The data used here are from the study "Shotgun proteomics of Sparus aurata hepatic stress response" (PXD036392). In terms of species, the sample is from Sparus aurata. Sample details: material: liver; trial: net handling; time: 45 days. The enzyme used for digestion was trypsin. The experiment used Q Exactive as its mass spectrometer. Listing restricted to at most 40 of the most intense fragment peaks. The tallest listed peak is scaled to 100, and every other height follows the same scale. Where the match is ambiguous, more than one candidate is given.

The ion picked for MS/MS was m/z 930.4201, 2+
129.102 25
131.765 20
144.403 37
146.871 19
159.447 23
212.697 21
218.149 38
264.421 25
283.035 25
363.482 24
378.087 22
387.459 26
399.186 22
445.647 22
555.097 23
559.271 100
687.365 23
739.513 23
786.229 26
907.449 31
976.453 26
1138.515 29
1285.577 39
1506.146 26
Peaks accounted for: 218.149 y2 +AK | 559.271 y5 +PED | 687.365 y6 +K | 907.449 y8 +GY | 1138.515 y10 +C[+57.0215]A | 1285.577 y11 +F | 129.102 y1-H2O
First choice: ITDNMFC[+57.0215]AGYKPEDAK [fairly high]
PTMs: carbamidomethylation on C7; Precursor mass error: +1.4 ppm; Bond coverage: 6 of 15; Protein match: Prothrombin (f2, A0A671UFW5); Measured neutral mass: 1858.826 Da